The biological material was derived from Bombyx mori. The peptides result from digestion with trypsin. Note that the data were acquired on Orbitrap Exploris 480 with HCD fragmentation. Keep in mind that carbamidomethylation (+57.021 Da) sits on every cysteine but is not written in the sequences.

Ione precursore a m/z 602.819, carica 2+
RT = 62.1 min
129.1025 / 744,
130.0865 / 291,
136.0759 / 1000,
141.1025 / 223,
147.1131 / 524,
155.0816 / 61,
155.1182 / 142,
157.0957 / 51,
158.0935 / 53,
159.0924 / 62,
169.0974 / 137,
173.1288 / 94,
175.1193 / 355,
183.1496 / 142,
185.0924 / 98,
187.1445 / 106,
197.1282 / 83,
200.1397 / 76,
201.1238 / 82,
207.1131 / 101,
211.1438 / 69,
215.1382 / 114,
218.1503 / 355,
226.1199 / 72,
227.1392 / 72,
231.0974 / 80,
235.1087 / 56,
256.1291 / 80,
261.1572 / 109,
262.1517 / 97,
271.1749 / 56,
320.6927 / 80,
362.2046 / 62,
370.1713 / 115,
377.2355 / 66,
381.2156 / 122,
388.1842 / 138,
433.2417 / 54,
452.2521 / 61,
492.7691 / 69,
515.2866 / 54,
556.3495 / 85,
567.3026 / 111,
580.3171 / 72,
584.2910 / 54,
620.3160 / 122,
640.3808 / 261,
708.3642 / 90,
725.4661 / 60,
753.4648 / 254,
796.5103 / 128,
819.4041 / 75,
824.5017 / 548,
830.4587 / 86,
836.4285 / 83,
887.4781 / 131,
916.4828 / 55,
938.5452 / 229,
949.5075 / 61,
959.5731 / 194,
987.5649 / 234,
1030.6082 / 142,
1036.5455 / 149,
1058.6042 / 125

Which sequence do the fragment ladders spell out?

The uncharged mass of the precursor at m/z 602.819 (2+) is 1203.623 Da.

Here is the y series, read from the C-terminus and starting from water plus a proton (19.018):
y1 147.1131: +128.0953 = K
y2 261.1572: +114.0441 = N
y3 362.2046: +101.0474 = T
y4 433.2417: +71.0371 = A
y6 708.3642: +275.1225 = maybe F + Q, or K + M(+15.99); order not shown
y7 836.4285: +128.0643 = Q
y8 949.5075: +113.0790 = L/I
y9 1036.5455: +87.0380 = S
Difference between MH+ and the last y ion: 168.09 = maybe A + P; order not shown

b series, read from the N-terminus, starting from a proton (1.007):
b2 169.0974: +168.0901 = maybe A + P; order not shown
b3 256.1291: +87.0317 = S

Result: {168.0901}SLQ{275.1225}ATNK, incomplete where a mass is shown. Mass does not tell L from I, so L stands for either.

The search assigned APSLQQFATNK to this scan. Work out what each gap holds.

168.0901: AP, 168.090 by calculation
275.1225: QF, 275.127 by calculation
Whole peptide: calculated 1203.625 Da, measured 1203.623.

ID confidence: high, 99%
Fragment matches: y1-H2O+ (129.1025); y1-NH3+ (130.0865); a2+ (141.1025); y1+ (147.1131); b2+ (169.0974); b3+ (256.1291); y2+ (261.1572); y3+ (362.2046); y4+ (433.2417); y10++ (567.3026); y6+ (708.3642); y7-NH3+ (819.4041); y7+ (836.4285); y8+ (949.5075); y9+ (1036.5455)